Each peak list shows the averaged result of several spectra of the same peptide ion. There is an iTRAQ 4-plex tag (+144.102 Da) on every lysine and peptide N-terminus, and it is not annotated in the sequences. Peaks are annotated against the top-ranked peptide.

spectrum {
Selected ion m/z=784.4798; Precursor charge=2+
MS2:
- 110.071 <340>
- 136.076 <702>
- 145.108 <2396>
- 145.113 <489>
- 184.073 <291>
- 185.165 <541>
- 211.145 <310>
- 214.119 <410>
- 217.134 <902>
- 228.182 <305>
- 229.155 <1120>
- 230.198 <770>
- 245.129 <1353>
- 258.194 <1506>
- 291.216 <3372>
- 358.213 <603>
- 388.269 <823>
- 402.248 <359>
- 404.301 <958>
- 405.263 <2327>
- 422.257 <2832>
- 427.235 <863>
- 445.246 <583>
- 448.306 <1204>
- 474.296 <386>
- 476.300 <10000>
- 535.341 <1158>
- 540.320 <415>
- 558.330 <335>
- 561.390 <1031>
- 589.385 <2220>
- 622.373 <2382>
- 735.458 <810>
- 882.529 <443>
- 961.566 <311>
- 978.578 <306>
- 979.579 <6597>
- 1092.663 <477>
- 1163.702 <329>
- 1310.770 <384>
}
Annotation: 476.300 (b3), 979.579 (y7), 291.216 (y1), 422.257 (y2), 145.108 (cleaved tag), 622.373 (y4), 405.263 (b2), 589.385 (b4), 258.194 (b1), 245.129 (int(PF)), 448.306 (a3), 535.341 (y3), 561.390 (a4), 217.134 (int(PF-CO)), 735.458 (y5), 230.198 (a1), 358.213 (int(IPF)), 445.246 (int(PFIS)), 1092.663 (y8), 882.529 (y6), 1310.770 (y10), 558.330 (int(PFISL)), 1163.702 (y9), 961.566 (y7-H2O), 211.145 (int(IP))
Top candidate: LFAIPFISLMK (0.99)
Theoretical neutral mass: 1566.9451 Da
Intensity explained: 84%
Backbone bonds with an ion: 10 of 10
Residues the ladder does not order: none

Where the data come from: In terms of species, the sample is from Plasmodium falciparum. The fragments were produced by HCD.